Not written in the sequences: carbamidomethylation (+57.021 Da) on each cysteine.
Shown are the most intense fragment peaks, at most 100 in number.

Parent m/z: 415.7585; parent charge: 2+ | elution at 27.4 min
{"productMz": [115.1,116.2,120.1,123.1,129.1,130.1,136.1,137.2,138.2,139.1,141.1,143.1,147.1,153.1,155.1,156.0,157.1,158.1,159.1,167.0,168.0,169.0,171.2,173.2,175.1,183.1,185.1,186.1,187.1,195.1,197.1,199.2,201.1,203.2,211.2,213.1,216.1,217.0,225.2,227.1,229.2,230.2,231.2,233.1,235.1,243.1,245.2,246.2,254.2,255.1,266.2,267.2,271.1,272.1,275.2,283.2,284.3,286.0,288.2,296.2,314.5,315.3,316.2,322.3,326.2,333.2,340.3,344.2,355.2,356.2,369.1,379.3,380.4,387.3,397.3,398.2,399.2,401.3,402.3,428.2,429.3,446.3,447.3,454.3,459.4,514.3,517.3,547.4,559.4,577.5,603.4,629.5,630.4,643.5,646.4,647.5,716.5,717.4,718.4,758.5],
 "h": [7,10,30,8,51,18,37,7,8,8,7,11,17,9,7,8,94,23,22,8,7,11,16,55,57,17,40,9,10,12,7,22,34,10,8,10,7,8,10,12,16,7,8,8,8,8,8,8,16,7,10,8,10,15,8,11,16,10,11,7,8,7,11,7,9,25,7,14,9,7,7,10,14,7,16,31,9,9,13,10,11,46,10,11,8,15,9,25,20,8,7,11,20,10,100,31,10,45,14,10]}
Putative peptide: ALSILSAR - confident, 99%
Mods: none | Molecular formula: C36H67N11O11 | Calculated monoisotopic mass: 829.5022 Da | Matched intensity: 32% | Bonds covered: 7 of 7 | Source protein: Peptide chain release factor 1 (prfA, P57268)
Interpreted peaks:
* 175.1 = y1+
* 246.2 = y2+
* 333.2 = y3+
* 446.3 = y4+
* 559.4 = y5+
* 646.4 = y6+
* 380.4 = y7++
* 185.1 = b2+
* 272.1 = b3+
* 229.2 = y2-NH3+
* 316.2 = y3-NH3+
* 429.3 = y4-NH3+
* 254.2 = b3-H2O+
* 157.1 = a2+ or y1-H2O+
* 447.3 = y4+ 13C
* 647.5 = y6+ 13C

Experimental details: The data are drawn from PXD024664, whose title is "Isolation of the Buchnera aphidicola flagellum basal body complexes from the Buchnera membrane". Sample: Buchnera aphidicola str. APS (Acyrthosiphon pisum). Conditions of this sample: strain: APS (symbiont of Acyrthosiphon pisum); material: Buchnera cells isolated from pea aphids; host: Acyrthosiphon pisum line LSR1, 4th instar. Protease for the digest: trypsin. Source instrument: Orbitrap Fusion. Fragment m/z values are accurate only to about 0.5.